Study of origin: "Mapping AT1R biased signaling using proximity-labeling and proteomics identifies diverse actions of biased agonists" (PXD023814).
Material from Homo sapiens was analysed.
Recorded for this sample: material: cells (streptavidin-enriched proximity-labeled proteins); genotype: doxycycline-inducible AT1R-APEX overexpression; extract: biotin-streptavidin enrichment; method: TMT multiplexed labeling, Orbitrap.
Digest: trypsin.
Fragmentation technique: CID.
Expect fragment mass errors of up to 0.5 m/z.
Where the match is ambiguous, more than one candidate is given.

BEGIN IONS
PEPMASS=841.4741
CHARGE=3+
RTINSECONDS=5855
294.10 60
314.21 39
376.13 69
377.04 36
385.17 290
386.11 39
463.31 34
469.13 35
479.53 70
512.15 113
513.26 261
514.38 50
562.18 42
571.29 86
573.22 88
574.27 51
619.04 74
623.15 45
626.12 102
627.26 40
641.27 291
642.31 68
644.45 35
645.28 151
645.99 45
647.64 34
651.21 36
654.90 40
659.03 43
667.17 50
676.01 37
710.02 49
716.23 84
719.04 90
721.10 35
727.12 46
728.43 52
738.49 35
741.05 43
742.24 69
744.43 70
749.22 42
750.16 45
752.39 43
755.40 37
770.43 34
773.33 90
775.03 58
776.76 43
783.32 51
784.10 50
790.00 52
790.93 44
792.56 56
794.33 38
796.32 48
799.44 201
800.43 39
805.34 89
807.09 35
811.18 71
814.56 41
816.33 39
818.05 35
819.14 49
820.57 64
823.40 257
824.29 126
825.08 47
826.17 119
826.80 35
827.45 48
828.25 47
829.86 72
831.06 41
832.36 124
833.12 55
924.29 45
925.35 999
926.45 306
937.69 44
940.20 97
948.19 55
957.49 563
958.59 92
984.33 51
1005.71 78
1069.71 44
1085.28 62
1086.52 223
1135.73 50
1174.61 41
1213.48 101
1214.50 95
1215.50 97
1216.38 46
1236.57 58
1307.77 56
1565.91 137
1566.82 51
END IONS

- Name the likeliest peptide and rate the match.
  * [+229.1629]-LDIPSAVPLTAEEPSFLQPLR [99%]

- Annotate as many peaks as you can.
  y_3 (385.17); y_3 M+1 (386.11); y_4 (513.26); y_4 M+1 (514.38); b_3 (571.29); b_11-H2O^2 (645.28); b_12^2 (719.04); y_6 (773.33); b_13^2 (783.32); y_14^2 (799.44); b_14-H2O^2 or b_14-NH3^2 (823.40); b_14^2 (832.36); b_7 (925.35); b_7 M+1 (926.45); b_16-H2O^2 (940.20); y_8 (957.49); y_8 M+1 (958.59); y_9 (1086.52); b_9 (1135.73); b_20^2 (1174.61); y_10 (1215.50); y_10 M+1 (1216.38); b_10 (1236.57); b_11 (1307.77)

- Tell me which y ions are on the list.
  y3, y4, y6, y8, y9, y10 and y14.

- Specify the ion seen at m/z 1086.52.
  Identity of m/z 1086.52: y_9 - the last 9 residues (EPSFLQPLR), charge 1+.

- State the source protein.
  Inactive rhomboid protein 1 (RHBDF1, Q96CC6), residues 22 to 42.